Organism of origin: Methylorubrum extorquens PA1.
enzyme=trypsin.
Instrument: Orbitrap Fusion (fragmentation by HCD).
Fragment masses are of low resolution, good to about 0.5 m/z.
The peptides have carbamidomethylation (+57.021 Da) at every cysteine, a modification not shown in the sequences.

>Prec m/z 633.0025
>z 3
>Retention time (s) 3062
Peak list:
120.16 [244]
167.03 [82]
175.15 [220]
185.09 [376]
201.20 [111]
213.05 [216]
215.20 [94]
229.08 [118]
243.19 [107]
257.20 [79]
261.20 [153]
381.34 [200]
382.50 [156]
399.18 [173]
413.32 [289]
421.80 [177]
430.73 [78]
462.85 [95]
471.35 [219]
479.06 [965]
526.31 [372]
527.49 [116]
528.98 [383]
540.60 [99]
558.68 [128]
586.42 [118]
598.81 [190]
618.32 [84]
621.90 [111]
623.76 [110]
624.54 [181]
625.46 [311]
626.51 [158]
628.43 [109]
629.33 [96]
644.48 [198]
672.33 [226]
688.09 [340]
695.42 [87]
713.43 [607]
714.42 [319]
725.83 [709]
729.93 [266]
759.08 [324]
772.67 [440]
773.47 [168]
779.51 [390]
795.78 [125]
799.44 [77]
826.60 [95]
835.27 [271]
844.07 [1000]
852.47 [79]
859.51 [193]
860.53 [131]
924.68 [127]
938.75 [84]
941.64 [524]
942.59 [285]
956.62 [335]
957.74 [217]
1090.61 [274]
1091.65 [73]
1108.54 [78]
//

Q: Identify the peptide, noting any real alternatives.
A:
- RIEEGQIDPSFVITHR 99%

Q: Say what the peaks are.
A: y1 175.15 | y3 413.32 | y4 526.31 | y5 625.46 | y6 772.67 | y7 859.51 | y7^2 430.73 | y8 956.62 | y8^2 479.06 | b3 399.18 | b6 713.43 | b7 826.60 | b8 941.64 | b8^2 471.35 | b3-H2O 381.34 | b6-H2O 695.42 | b10-NH3 1108.54 | immonium F 120.16 | y4 13C 527.49 | y5 13C 626.51 | b6 13C 714.42 | y6 13C 773.47 | y7 13C 860.53 | b8 13C 942.59 | y8 13C 957.74

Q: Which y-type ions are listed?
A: y1, y3, y4, y5, y6, y7 and y8.

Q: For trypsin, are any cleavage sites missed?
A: Missed sites: 1, after R1.